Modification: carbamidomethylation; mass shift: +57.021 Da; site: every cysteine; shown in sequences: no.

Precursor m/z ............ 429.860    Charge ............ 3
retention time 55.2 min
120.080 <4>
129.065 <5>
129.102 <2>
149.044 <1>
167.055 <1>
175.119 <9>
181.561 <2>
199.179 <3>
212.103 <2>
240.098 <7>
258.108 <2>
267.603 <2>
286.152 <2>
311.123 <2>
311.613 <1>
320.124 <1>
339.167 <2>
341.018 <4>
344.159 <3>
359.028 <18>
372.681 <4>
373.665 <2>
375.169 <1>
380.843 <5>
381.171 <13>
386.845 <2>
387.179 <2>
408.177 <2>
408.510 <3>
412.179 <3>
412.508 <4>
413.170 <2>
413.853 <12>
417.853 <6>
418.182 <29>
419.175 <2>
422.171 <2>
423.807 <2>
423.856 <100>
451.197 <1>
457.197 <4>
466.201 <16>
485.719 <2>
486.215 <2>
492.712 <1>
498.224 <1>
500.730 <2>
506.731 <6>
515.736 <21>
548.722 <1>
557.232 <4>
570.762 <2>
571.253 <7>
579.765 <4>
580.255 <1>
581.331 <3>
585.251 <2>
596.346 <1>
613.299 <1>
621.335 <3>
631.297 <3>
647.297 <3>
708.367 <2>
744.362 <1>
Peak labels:
y1	175.119
y9²⁺	506.731
y10²⁺	580.255
y2-H2O	286.152
y9-NH3²⁺	498.224
y10-H2O²⁺	571.253
b2-CH4SO	212.103
precursor-H2O³⁺	423.856
immonium F	120.080
Leading candidate: QM[Oxidation]QSSFTASER, 0.85
Formula: C51H82N16O21S
Share of listed intensity explained: 36%
Protein match: Kinectin (Ktn1, Q61595)
Location: 1153-1163
Species: Mus musculus

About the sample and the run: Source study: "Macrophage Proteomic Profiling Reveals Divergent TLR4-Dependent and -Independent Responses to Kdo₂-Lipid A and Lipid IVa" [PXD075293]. Sample source (organism): Mus musculus. Sample details: strain: immortalized bone-marrow-derived macrophages (iBMDM); material: cells; genotype: wild type; treatment: Pam3CSK4 priming then transfected Kdo2-lipid A (double stimulation); time: 6 h priming then 24 h transfection. Cleaved with trypsin. For these measurements the instrument was LTQ Orbitrap Elite and fragmentation was done by HCD.